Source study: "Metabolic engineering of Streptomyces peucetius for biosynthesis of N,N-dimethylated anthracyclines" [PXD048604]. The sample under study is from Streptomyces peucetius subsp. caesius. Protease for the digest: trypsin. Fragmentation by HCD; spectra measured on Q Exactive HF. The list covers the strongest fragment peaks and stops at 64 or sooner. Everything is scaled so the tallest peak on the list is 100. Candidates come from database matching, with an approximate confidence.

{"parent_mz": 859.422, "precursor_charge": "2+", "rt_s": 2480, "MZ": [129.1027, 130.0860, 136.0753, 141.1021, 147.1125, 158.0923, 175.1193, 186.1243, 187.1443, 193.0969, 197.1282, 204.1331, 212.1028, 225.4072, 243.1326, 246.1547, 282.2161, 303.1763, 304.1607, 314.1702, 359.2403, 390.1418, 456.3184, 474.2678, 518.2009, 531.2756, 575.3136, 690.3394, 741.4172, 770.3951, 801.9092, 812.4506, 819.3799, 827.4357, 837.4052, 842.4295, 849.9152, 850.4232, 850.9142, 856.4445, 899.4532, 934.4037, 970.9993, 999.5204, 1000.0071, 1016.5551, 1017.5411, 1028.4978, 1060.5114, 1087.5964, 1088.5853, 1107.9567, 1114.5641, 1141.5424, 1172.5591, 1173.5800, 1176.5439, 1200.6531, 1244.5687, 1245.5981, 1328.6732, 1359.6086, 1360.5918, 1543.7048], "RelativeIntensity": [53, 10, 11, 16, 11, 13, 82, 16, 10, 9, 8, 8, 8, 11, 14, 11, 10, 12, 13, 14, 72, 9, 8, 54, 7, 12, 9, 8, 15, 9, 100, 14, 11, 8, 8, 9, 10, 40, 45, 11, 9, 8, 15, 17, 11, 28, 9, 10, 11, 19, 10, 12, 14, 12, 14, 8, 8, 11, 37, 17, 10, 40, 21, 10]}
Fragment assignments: 175.1193 is y1 +R | 246.1547 is y2 +A | 359.2403 is y3 +L | 474.2678 is y4 +D | 690.3394 is y6 +TD | 819.3799 is y7 +E | 934.4037 is y8 +D | 801.9092 is y15++ | 899.4532 is b9 | 1028.4978 is b10 +E | 1244.5687 is b12 +TD | 1359.6086 is b13 +D | 1543.7048 is b15 +LA | 158.0923 is y1-NH3 | 1172.5591 is y10-NH3 | 850.4232 is precursor-H2O++ | 850.9142 is precursor-NH3++
Top hit: DSIGGVVRDETDDLAR, probability 99%
Theoretical neutral mass: 1716.8279 Da
Backbone bonds with an ion: 8 of 15
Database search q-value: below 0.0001
Observed mass: 1716.829 Da
Order not fixed by the main ion series: S2-R8, T11-D12